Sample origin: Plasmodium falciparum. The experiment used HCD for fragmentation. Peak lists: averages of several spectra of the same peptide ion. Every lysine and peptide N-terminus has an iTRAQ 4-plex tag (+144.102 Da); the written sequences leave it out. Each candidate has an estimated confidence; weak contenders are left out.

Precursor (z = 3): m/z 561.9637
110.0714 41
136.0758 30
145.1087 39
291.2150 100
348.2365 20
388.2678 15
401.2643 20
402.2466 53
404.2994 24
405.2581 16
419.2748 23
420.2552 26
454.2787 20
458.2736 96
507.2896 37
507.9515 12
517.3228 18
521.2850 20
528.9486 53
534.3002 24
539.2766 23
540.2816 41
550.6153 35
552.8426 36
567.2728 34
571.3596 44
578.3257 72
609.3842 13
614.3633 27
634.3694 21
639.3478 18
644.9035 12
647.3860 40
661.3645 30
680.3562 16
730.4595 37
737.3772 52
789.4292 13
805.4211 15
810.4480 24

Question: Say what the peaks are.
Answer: 110.0714 H immonium | 136.0758 Y immonium | 145.1087 whole tag | 291.2150 y1 | 401.2643 y2-H2O | 402.2466 y2-NH3 | 419.2748 y2 | 534.3002 y3 | 539.2766 a4 | 567.2728 b4 | 647.3860 y4 | 680.3562 b5 | 737.3772 b6 | 810.4480 y5

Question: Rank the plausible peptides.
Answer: SMGFIGHYLDQK, very strong

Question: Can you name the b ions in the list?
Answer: b4, b5 and b6.

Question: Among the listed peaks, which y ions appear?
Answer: y1, y2, y3, y4 and y5.

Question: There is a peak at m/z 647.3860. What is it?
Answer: For m/z 647.3860, the assignment is y4: the last 4 residues (LDQK), charge 1+.